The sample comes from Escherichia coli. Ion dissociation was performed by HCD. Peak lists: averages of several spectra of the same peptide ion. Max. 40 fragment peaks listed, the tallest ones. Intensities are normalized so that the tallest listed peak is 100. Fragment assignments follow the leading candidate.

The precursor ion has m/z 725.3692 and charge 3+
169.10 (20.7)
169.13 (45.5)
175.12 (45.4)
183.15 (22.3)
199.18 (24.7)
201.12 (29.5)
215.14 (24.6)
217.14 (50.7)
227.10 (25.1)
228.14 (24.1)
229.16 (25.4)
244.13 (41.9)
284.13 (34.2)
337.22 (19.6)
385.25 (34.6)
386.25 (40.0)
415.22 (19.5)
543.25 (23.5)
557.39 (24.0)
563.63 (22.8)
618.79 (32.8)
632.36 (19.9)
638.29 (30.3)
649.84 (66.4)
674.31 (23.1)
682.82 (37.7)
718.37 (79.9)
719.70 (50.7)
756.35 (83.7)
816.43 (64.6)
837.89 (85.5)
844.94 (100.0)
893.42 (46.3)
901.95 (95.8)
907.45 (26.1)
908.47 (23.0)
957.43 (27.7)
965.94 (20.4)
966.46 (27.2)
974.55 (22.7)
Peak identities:
y15++	844.94
y12++	718.37
y11++	649.84
y14++	816.43
precursor-NH3+++	719.70
y1	175.12
y8	908.47
y6	632.36
Match: Q[Gln->pyro-Glu]FLNGPVHSFRFEFGPGVR
Assignment confidence: 90%
Molecular formula: C103H144N28O25
Cleavages seen: 7 of 18
Organism: Escherichia coli
Order taken from the database: Q1-N4, P6-V7, S9-R11, F12-E13, F14-V18